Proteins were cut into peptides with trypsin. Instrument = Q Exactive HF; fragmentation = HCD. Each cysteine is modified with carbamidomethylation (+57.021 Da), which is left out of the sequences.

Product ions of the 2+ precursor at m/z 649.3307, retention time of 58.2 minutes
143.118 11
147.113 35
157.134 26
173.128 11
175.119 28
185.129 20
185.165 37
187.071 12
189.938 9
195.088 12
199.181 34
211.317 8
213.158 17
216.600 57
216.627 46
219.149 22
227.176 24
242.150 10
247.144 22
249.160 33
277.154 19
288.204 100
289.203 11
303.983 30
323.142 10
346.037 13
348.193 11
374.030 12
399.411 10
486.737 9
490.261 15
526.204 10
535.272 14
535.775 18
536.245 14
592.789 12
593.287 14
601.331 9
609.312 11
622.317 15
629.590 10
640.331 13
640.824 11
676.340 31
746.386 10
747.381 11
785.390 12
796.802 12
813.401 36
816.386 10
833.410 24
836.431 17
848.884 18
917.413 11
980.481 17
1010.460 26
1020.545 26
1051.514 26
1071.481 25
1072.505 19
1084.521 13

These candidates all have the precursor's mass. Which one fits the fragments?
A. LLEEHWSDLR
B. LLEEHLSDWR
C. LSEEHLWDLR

LLEEHWSDLR, labeled A. Number of matched b and y ions: 11 for A, 8 for B and 4 for C.

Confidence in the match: 99%
Labelled peaks: y1 = 175.12 | a2 = 199.18 | b2 = 227.18 | y2 = 288.20 | y4 = 490.26 | internal HWSD = 526.20 | y8 2+ = 536.25 | y9 2+ = 592.79 | y9 2+ M+1 = 593.29 | b5 = 622.32 | precursor-H2O 2+ = 640.33 | precursor-NH3 2+ = 640.82 | y5 = 676.34 | y6 = 813.40 | b8 = 1010.46 | y8 = 1071.48